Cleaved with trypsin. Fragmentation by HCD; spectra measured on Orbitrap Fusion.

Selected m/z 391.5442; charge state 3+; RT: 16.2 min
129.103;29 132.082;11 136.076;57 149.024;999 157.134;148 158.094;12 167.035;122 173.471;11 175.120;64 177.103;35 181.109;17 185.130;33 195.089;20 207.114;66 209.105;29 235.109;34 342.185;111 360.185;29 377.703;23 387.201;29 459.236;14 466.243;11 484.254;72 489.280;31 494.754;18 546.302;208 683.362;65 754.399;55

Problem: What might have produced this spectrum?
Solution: ALAYAHGVGGTR
Est. probability: 99%

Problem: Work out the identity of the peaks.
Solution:
175.120	y1
489.280	y5
546.302	y6
683.362	y7
342.185	y7++
754.399	y8
377.703	y8++
459.236	y9++
494.754	y10++
185.130	b2
158.094	y1-NH3
157.134	a2
136.076	imm(Y)

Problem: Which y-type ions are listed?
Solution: y1, y5, y6, y7, y8, y9 and y10.

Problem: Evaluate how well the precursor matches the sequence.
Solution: Error in ppm: +0.8 (calculated m/z 391.5439).

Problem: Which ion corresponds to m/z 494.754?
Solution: That's y10++ at m/z 494.754, in other words the last 10 residues (AYAHGVGGTR), charge 2+.